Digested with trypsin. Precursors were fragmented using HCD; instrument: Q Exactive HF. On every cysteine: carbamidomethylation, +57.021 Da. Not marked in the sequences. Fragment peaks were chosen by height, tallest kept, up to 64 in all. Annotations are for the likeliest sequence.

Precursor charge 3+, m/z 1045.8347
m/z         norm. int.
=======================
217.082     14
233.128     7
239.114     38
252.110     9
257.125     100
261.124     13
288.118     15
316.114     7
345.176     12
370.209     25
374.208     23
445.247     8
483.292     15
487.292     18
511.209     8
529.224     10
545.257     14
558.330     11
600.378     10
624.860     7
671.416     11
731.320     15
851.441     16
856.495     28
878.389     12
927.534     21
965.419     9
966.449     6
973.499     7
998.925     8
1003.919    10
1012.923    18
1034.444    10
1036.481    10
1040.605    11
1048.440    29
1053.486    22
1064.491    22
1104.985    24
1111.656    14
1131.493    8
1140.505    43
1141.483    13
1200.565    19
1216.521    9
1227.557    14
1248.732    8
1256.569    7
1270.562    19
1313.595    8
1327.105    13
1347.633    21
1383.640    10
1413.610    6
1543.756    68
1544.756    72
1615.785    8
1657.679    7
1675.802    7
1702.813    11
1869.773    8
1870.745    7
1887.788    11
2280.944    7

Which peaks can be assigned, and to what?
217.082 internal-TD, 233.128 internal-PY-CO, 239.114 y2-H2O, 257.125 y2, 261.124 internal-PY, 288.118 internal-TDA, 316.114 internal-DAE, 345.176 b3, 370.209 y3, 374.208 internal-PYL, 445.247 internal-IAPY, 483.292 y4, 487.292 internal-PYLL, 545.257 b5, 600.378 internal-PYLLI, 624.860 y11++, 731.320 b7, 856.495 y7, 878.389 b8, 927.534 y8, 965.419 b9, 1003.919 b18-H2O++, 1012.923 b18++, 1040.605 y9, 1048.440 b19++, 1064.491 b10, 1104.985 b20++, 1111.656 y10, 1131.493 b21-H2O++, 1140.505 b21++, 1227.557 b11, 1270.562 b23++, 1327.105 b24++, 1383.640 b25++, 1413.610 b13, 1657.679 b15, 1869.773 b17-H2O, 1870.745 b17-NH3, 1887.788 b17

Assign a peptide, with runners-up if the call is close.
* KTDAEGEFSVYGEEDETHAIAPYLLITH: 0.99